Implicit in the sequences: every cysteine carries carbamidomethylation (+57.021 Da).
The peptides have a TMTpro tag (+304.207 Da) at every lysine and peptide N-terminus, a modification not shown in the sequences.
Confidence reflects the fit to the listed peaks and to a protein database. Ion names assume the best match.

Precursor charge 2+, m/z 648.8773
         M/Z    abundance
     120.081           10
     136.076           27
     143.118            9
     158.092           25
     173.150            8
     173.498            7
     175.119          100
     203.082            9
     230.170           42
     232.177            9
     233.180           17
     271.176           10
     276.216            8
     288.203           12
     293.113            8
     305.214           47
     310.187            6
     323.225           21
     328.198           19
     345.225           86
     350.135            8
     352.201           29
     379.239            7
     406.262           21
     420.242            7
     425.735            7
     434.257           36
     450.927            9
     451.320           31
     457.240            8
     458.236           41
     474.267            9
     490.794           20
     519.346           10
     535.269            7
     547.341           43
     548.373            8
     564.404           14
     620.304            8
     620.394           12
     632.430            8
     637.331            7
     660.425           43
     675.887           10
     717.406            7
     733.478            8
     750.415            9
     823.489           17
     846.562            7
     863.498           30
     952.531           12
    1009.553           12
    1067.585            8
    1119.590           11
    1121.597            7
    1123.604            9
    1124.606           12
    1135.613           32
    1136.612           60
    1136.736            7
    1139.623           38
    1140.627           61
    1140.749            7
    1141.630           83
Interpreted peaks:
imm Y: 136.08
y1-NH3: 158.09
y1: 175.12
y2-NH3: 271.18
y2: 288.20
int. YE: 293.11
intact tag: 305.21
y3-NH3: 328.20
y3: 345.23
int. YEG: 350.14
a1: 406.26
b1: 434.26
y4-NH3: 457.24
y4: 474.27
a2: 519.35
b2: 547.34
y5-NH3: 620.30
a3: 632.43
y5: 637.33
b3: 660.43
y6: 750.42
b4: 823.49
y7: 863.50
b5: 952.53
b6: 1009.55
Leading candidate: ELLYEGLR, near certain
Mods: only the fixed ones | Theoretical neutral mass: 1295.7410 Da | Explained intensity: 47% | Cleavages seen: 7 of 7 | Protein: Sidekick cell adhesion molecule 2 (Sdk2, A0A0G2K999) | Position in protein: 1546-1553 | Organism: Rattus norvegicus | Order not shown by the fragments: none

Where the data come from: The sample was obtained from Rattus norvegicus. Conditions of this sample: material: whole brain. Protease used: trypsin. Peptides were fragmented with HCD and the spectra were recorded on Orbitrap Fusion.